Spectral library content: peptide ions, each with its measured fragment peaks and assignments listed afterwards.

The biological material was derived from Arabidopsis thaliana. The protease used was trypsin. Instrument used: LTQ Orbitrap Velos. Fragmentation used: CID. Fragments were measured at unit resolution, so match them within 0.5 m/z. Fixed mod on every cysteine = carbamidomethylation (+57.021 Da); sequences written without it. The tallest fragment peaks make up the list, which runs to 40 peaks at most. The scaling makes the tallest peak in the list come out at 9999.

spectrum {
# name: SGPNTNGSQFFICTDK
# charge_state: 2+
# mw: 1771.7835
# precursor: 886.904
523.25 5878 "y4"
524.32 737 "y4 isotope"
636.36 4375 "y5"
637.47 701 "y5 isotope"
681.38 662
783.48 4362 "y6"
784.54 1648 "y6 isotope"
797.26 1406
798.00 1421
806.20 5952
807.02 2175
808.35 814
809.40 1076
815.11 9999 "y14++"
826.55 742 "b9-NH3"
834.76 950
843.55 1992 "y15++ or b9"
851.66 1412
855.86 925
930.54 3232 "y7"
931.55 1588 "y7 isotope"
956.46 787
972.51 856 "b10-H2O"
1058.61 1516 "y8"
1059.68 1445
1120.63 710 "b11-NH3"
1137.67 702 "b11"
1145.61 1662 "y9"
1202.62 4460 "y10"
1203.61 2020 "y10 isotope"
1215.68 729
1216.74 847
1232.61 790 "b12-H2O"
1233.71 809 "b12-NH3"
1250.42 979
1251.59 794
1316.65 3081 "y11"
1317.68 2152 "y11 isotope"
1417.69 1074 "y12"
1418.76 741 "y12 isotope"
}
Est. probability: 0.99